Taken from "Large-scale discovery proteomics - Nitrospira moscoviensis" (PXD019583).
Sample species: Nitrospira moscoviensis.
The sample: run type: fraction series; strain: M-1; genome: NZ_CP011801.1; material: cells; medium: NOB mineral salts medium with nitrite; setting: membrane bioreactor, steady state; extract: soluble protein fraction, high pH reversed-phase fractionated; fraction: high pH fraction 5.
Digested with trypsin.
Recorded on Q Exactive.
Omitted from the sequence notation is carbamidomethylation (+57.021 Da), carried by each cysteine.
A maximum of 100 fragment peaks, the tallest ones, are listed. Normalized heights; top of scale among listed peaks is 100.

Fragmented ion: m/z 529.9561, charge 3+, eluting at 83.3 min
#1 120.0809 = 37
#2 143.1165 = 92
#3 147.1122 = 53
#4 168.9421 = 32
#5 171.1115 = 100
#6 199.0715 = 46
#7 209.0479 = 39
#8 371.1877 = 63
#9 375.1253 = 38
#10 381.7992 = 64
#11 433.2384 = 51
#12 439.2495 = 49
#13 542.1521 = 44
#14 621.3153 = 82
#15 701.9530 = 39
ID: GLEALGAEILSTGGTAK - strong
Error: -3.2 ppm; Cleavages seen: 5 of 16; Precursor neutral mass: 1586.846 Da
Ion assignments: 143.1165: a2, 147.1122: y1, 171.1115: b2, 371.1877: b4, 433.2384: y5, 621.3153: y7